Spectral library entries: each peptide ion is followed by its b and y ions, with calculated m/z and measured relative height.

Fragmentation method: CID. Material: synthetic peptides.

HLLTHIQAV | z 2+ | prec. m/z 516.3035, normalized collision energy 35
189.123 , 1 "y2"
233.145 , 1 "b4^2"
251.150 , 14 "b2"
284.166 , 1 "y5^2"
301.674 , 5 "b5^2"
317.182 , 4 "y3"
358.216 , 6 "b6^2"
364.234 , 2 "b3"
422.245 , 93 "b7^2"
430.266 , 3 "y4"
457.764 , 100 "b8^2"
465.282 , 2 "b4"
567.325 , 2 "y5"
602.341 , 11 "b5"
668.373 , 4 "y6"
715.425 , 21 "b6"
781.457 , 17 "y7"
843.484 , 3 "b7"
894.541 , 4 "y8"
914.521 , 1 "b8"

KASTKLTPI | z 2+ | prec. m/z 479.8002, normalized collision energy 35
200.139 , 4 "b2"
229.155 , 100 "y2"
286.194 , 2 "y5^2"
287.171 , 1 "b3"
315.203 , 1 "b6^2"
330.202 , 14 "y3"
380.234 , 1 "y7^2"
388.219 , 6 "b4"
414.253 , 23 "b8^2"
415.753 , 3 "y8^2"
443.286 , 4 "y4"
516.314 , 7 "b5"
571.381 , 7 "y5"
629.398 , 10 "b6"
672.429 , 4 "y6"
730.446 , 90 "b7"
759.461 , 17 "y7"
827.499 , 3 "b8"
830.498 , 41 "y8"

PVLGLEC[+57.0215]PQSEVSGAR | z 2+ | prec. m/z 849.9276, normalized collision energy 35
246.156 , 1 "y2"
303.178 , 3 "y3"
310.213 , 6 "b3"
367.234 , 9 "b4"
390.210 , 14 "y4"
417.209 , 1 "y8^2"
465.736 , 1 "y9^2"
480.318 , 12 "b5"
489.278 , 11 "y5"
545.751 , 4 "y10^2"
609.361 , 26 "b6"
610.272 , 5 "y11^2"
618.321 , 6 "y6"
666.814 , 3 "y12^2"
695.325 , 3 "y13^2"
705.353 , 13 "y7"
751.867 , 56 "y14^2"
769.391 , 35 "b7"
801.401 , 3 "y15^2"
833.411 , 4 "y8"
866.444 , 2 "b8"
930.464 , 100 "y9"
994.503 , 6 "b9"
1081.535 , 4 "b10"
1090.495 , 94 "y10"
1210.577 , 9 "b11"
1219.537 , 67 "y11"
1309.646 , 14 "b12"
1332.621 , 15 "y12"
1389.643 , 39 "y13"
1396.678 , 5 "b13"
1453.699 , 1 "b14"
1502.727 , 9 "y14"
1524.736 , 5 "b15"
1601.795 , 1 "y15"

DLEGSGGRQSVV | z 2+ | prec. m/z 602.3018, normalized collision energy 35
217.155 , 2 "y2"
229.118 , 4 "b2"
304.187 , 1 "y3"
358.161 , 4 "b3"
395.214 , 1 "y8^2"
415.182 , 3 "b4"
423.725 , 1 "y9^2"
432.245 , 3 "y4"
450.712 , 2 "b9^2"
488.246 , 13 "y10^2"
494.228 , 6 "b10^2"
502.214 , 5 "b5"
543.762 , 100 "b11^2"
559.236 , 2 "b6"
588.346 , 1 "y5"
616.257 , 1 "b7"
645.368 , 4 "y6"
702.389 , 9 "y7"
772.358 , 5 "b8"
789.421 , 4 "y8"
846.443 , 14 "y9"
900.417 , 4 "b9"
975.485 , 4 "y10"
987.449 , 8 "b10"
1086.517 , 3 "b11"

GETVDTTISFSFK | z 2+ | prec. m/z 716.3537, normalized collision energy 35
288.119 , 11 "b3"
294.181 , 5 "y2"
381.213 , 24 "y3"
387.187 , 10 "b4"
415.226 , 1 "y7^2"
465.750 , 1 "y8^2"
502.214 , 10 "b5"
523.264 , 1 "y9^2"
528.282 , 40 "y4"
572.798 , 1 "y10^2"
603.262 , 15 "b6"
615.314 , 83 "y5"
623.322 , 38 "y11^2"
687.843 , 7 "y12^2"
704.310 , 16 "b7"
728.398 , 35 "y6"
817.394 , 21 "b8"
829.445 , 37 "y7"
904.426 , 16 "b9"
930.493 , 40 "y8"
1045.520 , 100 "y9"
1051.494 , 9 "b10"
1138.526 , 5 "b11"
1144.589 , 25 "y10"
1245.636 , 12 "y11"
1285.595 , 3 "b12"

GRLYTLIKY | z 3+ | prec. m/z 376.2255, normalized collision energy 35
164.111 , 1 "b3^2"
182.081 , 6 "y1"
212.134 , 7 "y3^2"
214.130 , 1 "b2"
245.642 , 2 "b4^2"
268.676 , 29 "y4^2"
296.166 , 30 "b5^2"
310.176 , 8 "y2"
319.200 , 14 "y5^2"
327.214 , 1 "b3"
352.708 , 52 "b6^2"
400.731 , 1 "y6^2"
409.250 , 9 "b7^2"
423.260 , 100 "y3"
457.273 , 7 "y7^2"
473.298 , 7 "b8^2"
490.277 , 12 "b4"
535.324 , 1 "y8^2"
536.344 , 38 "y4"
591.325 , 19 "b5"
637.392 , 6 "y5"
704.409 , 4 "b6"
800.455 , 1 "y6"
817.493 , 2 "b7"

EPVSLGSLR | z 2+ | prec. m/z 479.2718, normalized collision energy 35
175.119 , 2 "y1"
216.632 , 1 "y4^2"
227.103 , 1 "b2"
273.174 , 1 "y5^2"
288.203 , 5 "y2"
316.690 , 1 "y6^2"
326.171 , 1 "b3"
366.224 , 10 "y7^2"
375.235 , 7 "y3"
413.203 , 1 "b4"
414.751 , 1 "y8^2"
432.257 , 100 "y4"
526.287 , 1 "b5"
545.341 , 14 "y5"
583.309 , 1 "b6"
632.373 , 23 "y6"
670.341 , 1 "b7"
731.441 , 2 "y7"
783.425 , 1 "b8"

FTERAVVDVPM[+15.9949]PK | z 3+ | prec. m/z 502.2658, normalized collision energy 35
147.113 , 1 "y1"
196.104 , 1 "y3^2"
244.166 , 6 "y2"
244.631 , 6 "y4^2"
249.123 , 4 "b2"
294.165 , 3 "y5^2"
303.156 , 1 "b5^2"
351.678 , 3 "y6^2"
352.690 , 17 "b6^2"
378.166 , 1 "b3"
391.201 , 1 "y3"
401.212 , 16 "y7^2"
402.224 , 37 "b7^2"
450.747 , 9 "y8^2"
459.738 , 29 "b8^2"
486.265 , 2 "y9^2"
488.254 , 100 "y4"
509.272 , 4 "b9^2"
534.267 , 3 "b4"
557.798 , 2 "b10^2"
564.316 , 3 "y10^2"
587.322 , 12 "y5"
605.304 , 3 "b5"
628.837 , 24 "y11^2"
631.316 , 4 "b11^2"
679.361 , 11 "y12^2"
702.349 , 46 "y6"
704.373 , 27 "b6"
801.417 , 12 "y7"
803.441 , 10 "b7"
900.486 , 1 "y8"
918.468 , 19 "b8"
971.523 , 1 "y9"
1017.536 , 2 "b9"
1127.624 , 1 "y10"

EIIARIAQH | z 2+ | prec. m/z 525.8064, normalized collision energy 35
156.077 , 33 "y1"
243.134 , 17 "b2"
284.135 , 8 "y2"
348.201 , 5 "y6^2"
355.172 , 9 "y3"
356.218 , 6 "b3"
384.242 , 2 "b7^2"
404.743 , 46 "y7^2"
427.255 , 4 "b4"
448.272 , 3 "b8^2"
461.285 , 23 "y8^2"
468.257 , 13 "y4"
583.356 , 12 "b5"
624.358 , 15 "y5"
695.395 , 37 "y6"
696.440 , 23 "b6"
767.477 , 38 "b7"
808.479 , 44 "y7"
895.536 , 100 "b8"
921.563 , 1 "y8"

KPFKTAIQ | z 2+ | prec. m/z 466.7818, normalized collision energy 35
147.076 , 21 "y1"
226.155 , 7 "b2"
251.163 , 1 "b4^2"
260.160 , 6 "y2"
331.198 , 1 "y3"
337.205 , 1 "b6^2"
354.208 , 1 "y6^2"
373.223 , 6 "b3"
393.747 , 7 "b7^2"
402.734 , 47 "y7^2"
432.245 , 4 "y4"
501.318 , 4 "b4"
560.340 , 8 "y5"
602.366 , 2 "b5"
673.403 , 8 "b6"
707.409 , 23 "y6"
786.487 , 67 "b7"
804.461 , 100 "y7"

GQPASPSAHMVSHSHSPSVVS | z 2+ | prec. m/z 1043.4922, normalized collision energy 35
354.177 , 1 "b4"
391.219 , 1 "y4"
441.209 , 2 "b5"
488.271 , 9 "y5"
538.262 , 1 "b6"
575.304 , 5 "y6"
644.299 , 1 "b13^2"
695.830 , 1 "y13^2"
696.331 , 3 "b8"
712.362 , 6 "y7"
731.349 , 1 "y14^2"
756.344 , 3 "b15^2"
799.394 , 12 "y8"
799.860 , 12 "b16^2"
833.390 , 6 "b9"
891.902 , 3 "b18^2"
936.453 , 8 "y9"
964.431 , 6 "b10"
990.971 , 100 "b20^2"
1023.485 , 14 "y10"
1063.499 , 8 "b11"
1122.554 , 5 "y11"
1150.531 , 2 "b12"
1253.594 , 6 "y12"
1287.590 , 11 "b13"
1374.622 , 4 "b14"
1390.653 , 10 "y13"
1461.690 , 2 "y14"
1511.681 , 9 "b15"
1548.722 , 2 "y15"
1598.713 , 18 "b16"
1645.775 , 13 "y16"
1732.807 , 3 "y17"
1881.866 , 1 "b19"
1900.897 , 1 "y19"

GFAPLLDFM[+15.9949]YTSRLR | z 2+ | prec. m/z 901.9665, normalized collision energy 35
276.134 , 1 "b3"
288.203 , 4 "y2"
373.187 , 3 "b4"
444.304 , 2 "y3"
486.271 , 6 "b5"
531.336 , 4 "y4"
545.279 , 100 "y8^2"
599.355 , 19 "b6"
602.793 , 6 "y9^2"
632.384 , 7 "y5"
659.335 , 3 "y10^2"
714.382 , 40 "b7"
758.369 , 6 "b13^2"
764.403 , 32 "y12^2"
795.447 , 11 "y6"
799.922 , 13 "y13^2"
814.911 , 9 "b14^2"
861.451 , 52 "b8"
873.456 , 13 "y14^2"
942.483 , 2 "y7"
1008.486 , 11 "b9"
1089.551 , 81 "y8"
1171.549 , 1 "b10"
1204.578 , 11 "y9"
1272.597 , 2 "b11"
1317.662 , 1 "y10"
1359.629 , 2 "b12"
1430.746 , 1 "y11"
1515.730 , 4 "b13"
1527.799 , 2 "y12"
1598.836 , 1 "y13"
1628.814 , 20 "b14"

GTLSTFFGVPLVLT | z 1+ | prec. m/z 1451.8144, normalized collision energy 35
542.355 , 31 "y5"
607.309 , 1 "b6"
641.423 , 2 "y6"
698.445 , 8 "y7"
754.377 , 2 "b7"
811.398 , 4 "b8"
845.513 , 10 "y8"
910.467 , 63 "b9"
992.582 , 5 "y9"
1007.520 , 1 "b10"
1093.629 , 4 "y10"
1120.604 , 21 "b11"
1180.661 , 3 "y11"
1219.672 , 100 "b12"
1332.756 , 81 "b13"
1394.793 , 1 "y13"

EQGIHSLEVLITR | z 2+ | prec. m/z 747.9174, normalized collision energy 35
258.108 , 1 "b2"
276.167 , 7 "y2"
315.130 , 2 "b3"
383.198 , 2 "b7^2"
389.251 , 11 "y3"
422.269 , 1 "y7^2"
428.214 , 3 "b4"
447.719 , 1 "b8^2"
497.254 , 1 "b9^2"
502.335 , 17 "y4"
534.314 , 44 "y9^2"
553.796 , 1 "b10^2"
565.273 , 11 "b5"
590.856 , 3 "y10^2"
601.403 , 24 "y5"
610.338 , 6 "b11^2"
619.367 , 17 "y11^2"
652.305 , 5 "b6"
660.862 , 1 "b12^2"
683.396 , 6 "y12^2"
730.446 , 100 "y6"
765.389 , 3 "b7"
843.530 , 29 "y7"
894.432 , 6 "b8"
930.562 , 84 "y8"
993.500 , 5 "b9"
1067.621 , 78 "y9"
1106.584 , 5 "b10"
1180.705 , 2 "y10"
1219.668 , 4 "b11"
1237.726 , 8 "y11"
1320.716 , 1 "b12"
1365.785 , 1 "y12"